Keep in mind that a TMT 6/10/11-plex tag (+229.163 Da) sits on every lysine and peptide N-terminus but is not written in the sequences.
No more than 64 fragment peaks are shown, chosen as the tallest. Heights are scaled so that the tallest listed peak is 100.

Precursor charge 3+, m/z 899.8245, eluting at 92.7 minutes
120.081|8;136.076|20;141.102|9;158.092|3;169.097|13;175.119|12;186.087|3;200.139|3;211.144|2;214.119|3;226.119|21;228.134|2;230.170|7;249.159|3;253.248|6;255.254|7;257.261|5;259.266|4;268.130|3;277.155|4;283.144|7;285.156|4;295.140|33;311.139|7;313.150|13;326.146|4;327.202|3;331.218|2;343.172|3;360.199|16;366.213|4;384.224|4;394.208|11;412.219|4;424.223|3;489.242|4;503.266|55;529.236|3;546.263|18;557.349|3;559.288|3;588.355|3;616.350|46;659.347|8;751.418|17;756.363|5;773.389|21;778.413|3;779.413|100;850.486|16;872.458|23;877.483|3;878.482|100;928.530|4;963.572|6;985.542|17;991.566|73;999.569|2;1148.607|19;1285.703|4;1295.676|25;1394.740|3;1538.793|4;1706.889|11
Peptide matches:
- TGDIYVIPAGSVFYLVNIGEGQR, near certain
Modifications: only the fixed ones; Precursor mass error: +5.2 ppm; Explained intensity: 89%; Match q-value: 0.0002; Organism: Pisum sativum; Observed mass: 2696.452 Da; Residues the ladder does not order: G2-D3, P8-A9, G10-S11, G21-Q22
Explained peaks: 175.12: y1, 360.20: y3, 489.24: y4, 546.26: y5, 659.35: y6, 773.39: y7, 872.46: y8, 985.54: y9, 1148.61: y10, 1295.68: y11, 1394.74: y12, 1538.79: y14, 1706.89: y16, 331.22: b1, 503.27: b3, 616.35: b4, 779.41: b5, 878.48: b6, 991.57: b7, 158.09: y1-17, 343.17: y3-17, 529.24: y5-17, 756.36: y7-17, 1285.70: b11-18, 588.36: a4, 751.42: a5, 850.49: a6, 963.57: a7, 141.10: internal PA-28, 169.10: internal PA, 186.09: internal GQ, 200.14: internal NI-28, 211.14: internal IP, 214.12: internal VN, 226.12: internal PAG, 228.13: internal NI, 249.16: internal IY-28, 277.16: internal IY, 283.14: internal FY-28, 285.16: internal NIG, 311.14: internal FY, 313.15: internal PAGS, 327.20: internal LVN, 384.22: internal VNIG, 412.22: internal PAGSV, 424.22: internal FYL, 559.29: internal PAGSVF, 120.08: Imm-F, 136.08: Imm-Y, 230.17: cleaved tag

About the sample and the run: The origin of the sample is Lathyrus oleraceus subsp. oleraceus. Sample conditions: material: seed protein isolate. Digested with trypsin. The instrument was Q Exactive.